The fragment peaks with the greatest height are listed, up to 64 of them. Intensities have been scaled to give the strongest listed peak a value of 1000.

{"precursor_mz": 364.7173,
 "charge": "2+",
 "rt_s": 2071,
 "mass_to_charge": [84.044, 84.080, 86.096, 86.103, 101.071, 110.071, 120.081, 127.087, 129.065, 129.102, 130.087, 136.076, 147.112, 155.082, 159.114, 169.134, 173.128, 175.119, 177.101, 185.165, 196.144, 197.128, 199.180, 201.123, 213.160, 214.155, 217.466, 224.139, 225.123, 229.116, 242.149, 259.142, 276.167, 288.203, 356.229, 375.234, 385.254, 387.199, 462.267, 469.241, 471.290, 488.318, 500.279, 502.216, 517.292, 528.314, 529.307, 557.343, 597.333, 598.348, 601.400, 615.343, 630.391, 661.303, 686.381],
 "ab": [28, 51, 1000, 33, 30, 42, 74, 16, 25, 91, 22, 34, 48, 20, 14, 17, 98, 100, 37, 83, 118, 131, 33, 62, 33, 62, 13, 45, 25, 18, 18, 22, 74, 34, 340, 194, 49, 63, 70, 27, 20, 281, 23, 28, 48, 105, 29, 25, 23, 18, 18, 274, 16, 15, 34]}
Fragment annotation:
147.11: y1 +K
471.29: y4 +PNL
528.31: y5 +G
615.34: y6 +S
201.12: b2 +LS
469.24: b5 +GPN
129.10: y1-H2O
130.09: y1-NH3
356.23: y3-H2O
597.33: y6-H2O
173.13: a2
84.08: immonium K-NH3
86.10: immonium L/I
Top hit: LSGPNLK
Certainty: 0.98
Other possibilities: -
Molecular formula: C32H57N9O10
Calculated monoisotopic mass: 727.4228 Da
Error: -3.8 ppm
Intensity explained: 51%
Likely interfering peptide: AGILVTR [z=2] - b2 129.07, y1 175.12, b3 242.15, y2 276.17, y3 375.23, y4 488.32, y5 601.40

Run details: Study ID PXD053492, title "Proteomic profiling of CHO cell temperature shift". Taxon: Cricetulus griseus. Experimental condition: strain: CHO-K1 (monoclonal antibody producing); material: cells; medium: SFM-II; treatment: temperature shift to 31 °C. Protein cleavage by trypsin. Note that the data were acquired on Orbitrap Eclipse with HCD fragmentation.